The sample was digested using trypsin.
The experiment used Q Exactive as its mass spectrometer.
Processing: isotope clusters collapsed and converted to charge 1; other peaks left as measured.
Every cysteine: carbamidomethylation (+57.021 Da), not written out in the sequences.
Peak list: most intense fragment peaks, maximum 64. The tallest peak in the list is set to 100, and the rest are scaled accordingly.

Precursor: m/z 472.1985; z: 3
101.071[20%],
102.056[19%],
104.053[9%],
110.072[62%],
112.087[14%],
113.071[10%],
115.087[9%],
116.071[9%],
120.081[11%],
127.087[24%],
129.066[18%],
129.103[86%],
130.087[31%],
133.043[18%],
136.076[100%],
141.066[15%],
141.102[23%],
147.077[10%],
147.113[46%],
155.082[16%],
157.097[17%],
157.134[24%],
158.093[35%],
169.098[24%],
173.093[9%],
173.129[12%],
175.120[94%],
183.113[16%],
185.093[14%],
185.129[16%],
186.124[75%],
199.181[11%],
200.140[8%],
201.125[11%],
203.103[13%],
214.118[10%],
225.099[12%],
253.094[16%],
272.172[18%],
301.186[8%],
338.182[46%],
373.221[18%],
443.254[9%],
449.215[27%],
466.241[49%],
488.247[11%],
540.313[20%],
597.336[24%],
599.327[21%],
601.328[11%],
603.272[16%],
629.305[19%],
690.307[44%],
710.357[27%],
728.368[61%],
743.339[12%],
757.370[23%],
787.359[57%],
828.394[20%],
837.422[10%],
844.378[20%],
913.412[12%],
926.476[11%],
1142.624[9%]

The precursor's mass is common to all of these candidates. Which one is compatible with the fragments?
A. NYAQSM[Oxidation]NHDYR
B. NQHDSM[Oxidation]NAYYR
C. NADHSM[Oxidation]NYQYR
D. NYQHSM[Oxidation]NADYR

NADHSM[Oxidation]NYQYR, option C.

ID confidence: 99%
Fragment matches: 101.071: imm Q; 104.053: imm M; 110.072: imm H; 112.087: imm R-NH3; 136.076: imm Y; 158.093: a2; 175.120: y1; 338.182: y2; 449.215: y3-NH3; 466.241: y3; 629.305: y4; 913.412: y7-CH4SO